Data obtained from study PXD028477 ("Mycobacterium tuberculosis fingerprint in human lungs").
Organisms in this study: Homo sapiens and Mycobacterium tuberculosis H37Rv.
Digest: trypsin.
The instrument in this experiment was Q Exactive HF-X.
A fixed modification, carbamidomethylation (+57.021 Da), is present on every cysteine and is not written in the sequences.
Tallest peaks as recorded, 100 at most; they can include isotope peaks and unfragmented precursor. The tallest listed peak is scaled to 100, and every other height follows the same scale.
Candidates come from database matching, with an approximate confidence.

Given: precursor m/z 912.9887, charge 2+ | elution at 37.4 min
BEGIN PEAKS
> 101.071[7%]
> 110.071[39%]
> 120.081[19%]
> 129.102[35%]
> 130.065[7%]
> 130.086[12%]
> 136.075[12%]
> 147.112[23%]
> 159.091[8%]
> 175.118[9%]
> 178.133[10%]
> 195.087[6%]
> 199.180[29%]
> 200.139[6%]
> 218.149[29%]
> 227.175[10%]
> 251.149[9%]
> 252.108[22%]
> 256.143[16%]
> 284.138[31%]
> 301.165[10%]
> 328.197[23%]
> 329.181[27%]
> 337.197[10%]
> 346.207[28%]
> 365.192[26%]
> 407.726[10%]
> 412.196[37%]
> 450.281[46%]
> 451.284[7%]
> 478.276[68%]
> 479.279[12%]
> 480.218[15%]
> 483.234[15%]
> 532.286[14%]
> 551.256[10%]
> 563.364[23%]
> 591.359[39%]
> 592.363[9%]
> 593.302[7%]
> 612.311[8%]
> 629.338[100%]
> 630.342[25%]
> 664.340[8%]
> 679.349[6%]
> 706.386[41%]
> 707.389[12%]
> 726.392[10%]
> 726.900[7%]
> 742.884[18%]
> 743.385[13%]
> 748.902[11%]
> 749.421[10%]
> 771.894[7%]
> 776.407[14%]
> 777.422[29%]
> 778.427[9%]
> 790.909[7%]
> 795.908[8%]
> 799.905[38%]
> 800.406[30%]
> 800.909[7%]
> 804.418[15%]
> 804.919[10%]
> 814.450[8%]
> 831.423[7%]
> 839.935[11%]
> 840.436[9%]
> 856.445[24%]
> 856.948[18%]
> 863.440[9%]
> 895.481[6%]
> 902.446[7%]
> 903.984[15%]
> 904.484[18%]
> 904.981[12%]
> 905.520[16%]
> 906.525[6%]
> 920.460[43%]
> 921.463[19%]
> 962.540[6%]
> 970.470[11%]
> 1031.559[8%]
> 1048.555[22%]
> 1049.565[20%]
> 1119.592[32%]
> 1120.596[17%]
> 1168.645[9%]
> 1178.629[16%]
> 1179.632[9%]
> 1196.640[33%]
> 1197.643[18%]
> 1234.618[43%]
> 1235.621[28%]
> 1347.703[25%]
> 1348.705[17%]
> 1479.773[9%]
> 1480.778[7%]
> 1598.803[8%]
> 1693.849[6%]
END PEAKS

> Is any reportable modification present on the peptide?
None to report.

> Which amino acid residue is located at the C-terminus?
Lysine, i.e. K.

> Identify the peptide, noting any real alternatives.
ILGGHLDAKGSFPWQAK
Certainty: 99%

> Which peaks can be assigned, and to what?
  629.338 y5
  478.276 b5
  450.281 a5
  920.460 y8
  1234.618 y11
  706.386 b7
  591.359 b6
  110.071 Imm-H
  799.905 y15++
  412.196 PWQ internal
  129.102 y1-H2O
  1196.640 b12
  1119.592 y10
  284.138 PW internal
  800.406 y15++ isotope
  777.422 b8
  218.149 y2
  199.180 a2
  1235.621 y11 isotope
  346.207 y3
  329.181 y3-NH3
  365.192 LGGH internal
  1347.703 y12
  630.342 y5 isotope
  856.445 y16++
  563.364 a6
  328.197 y3-H2O
  147.112 y1
  252.108 GGH internal
  1048.555 y9
  1049.565 y9 isotope
  120.081 Imm-F
  921.463 y8 isotope
  856.948 y16++ isotope
  1197.643 b12 isotope
  742.884 y13++
  904.484 precursor-H2O++ isotope
  1120.596 y10 isotope
  1348.705 y12 isotope
  905.520 b9
  1178.629 b12-H2O
  256.143 PW-CO internal
  903.984 precursor-H2O++
  804.418 b15++
  483.234 PWQA internal
  776.407 y6
  532.286 y4
  743.385 y13++ isotope
  479.279 b5 isotope
  707.389 b7 isotope
  130.086 y1-NH3
  904.981 precursor-H2O++ 2nd isotope
  839.935 b16++
  227.175 b2
  804.919 b15++ isotope
  251.149 HL internal
  592.363 b6 isotope
  1168.645 a12
  1479.773 b14
  863.440 y7
  1179.632 b12-H2O isotope
  778.427 b8 isotope
  840.436 b16++ isotope
  1598.803 y15
  612.311 y5-NH3
  1031.559 b11-H2O
  795.908 b15-NH3++
  159.091 Imm-W
  831.423 b16-NH3++
  902.446 y8-H2O
  451.284 a5 isotope
  101.071 Imm-Q
  1480.778 b14 isotope
  800.909 y15++ 2nd isotope
  962.540 b10
  906.525 b9 isotope
  200.139 y2-H2O
  195.087 GH internal

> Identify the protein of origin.
Haptoglobin (HP, P00738, Homo sapiens), residues 162 to 178; number of other genes with the same peptide: 1.